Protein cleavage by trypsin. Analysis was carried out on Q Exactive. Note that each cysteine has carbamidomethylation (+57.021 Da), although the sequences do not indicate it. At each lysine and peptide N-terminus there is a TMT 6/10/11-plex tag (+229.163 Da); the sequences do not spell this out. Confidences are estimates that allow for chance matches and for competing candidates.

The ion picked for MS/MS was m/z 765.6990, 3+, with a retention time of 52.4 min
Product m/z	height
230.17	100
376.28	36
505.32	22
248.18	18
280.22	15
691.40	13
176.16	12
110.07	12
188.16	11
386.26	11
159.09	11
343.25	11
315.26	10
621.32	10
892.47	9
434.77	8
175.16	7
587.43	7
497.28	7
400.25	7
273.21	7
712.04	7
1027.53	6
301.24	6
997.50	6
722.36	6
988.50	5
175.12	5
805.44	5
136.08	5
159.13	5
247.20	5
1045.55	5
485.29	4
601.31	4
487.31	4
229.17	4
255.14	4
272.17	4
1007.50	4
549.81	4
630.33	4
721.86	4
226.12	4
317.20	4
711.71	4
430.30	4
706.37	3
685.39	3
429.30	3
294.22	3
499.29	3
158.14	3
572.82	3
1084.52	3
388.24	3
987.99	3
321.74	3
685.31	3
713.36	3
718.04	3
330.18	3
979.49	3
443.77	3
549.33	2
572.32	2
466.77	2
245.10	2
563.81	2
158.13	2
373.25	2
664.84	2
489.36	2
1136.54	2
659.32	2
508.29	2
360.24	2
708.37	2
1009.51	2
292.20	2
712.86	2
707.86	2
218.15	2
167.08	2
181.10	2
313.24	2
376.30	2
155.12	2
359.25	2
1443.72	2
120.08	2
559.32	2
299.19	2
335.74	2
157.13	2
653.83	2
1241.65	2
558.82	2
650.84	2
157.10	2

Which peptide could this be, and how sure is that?
KM(ox)ES(ph)EEDSNWEK, near certain, 99%

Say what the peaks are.
ion	m/z
immonium W	159.09
intact tag	230.17
b1^2	294.22
y1-NH3	359.25
y1	376.28
b4-H3PO4^2	466.77
y2-H2O	487.31
y2	505.32
b1	587.43
y3	691.40
y4	805.44
y5	892.47
y6	1007.50
y7	1136.54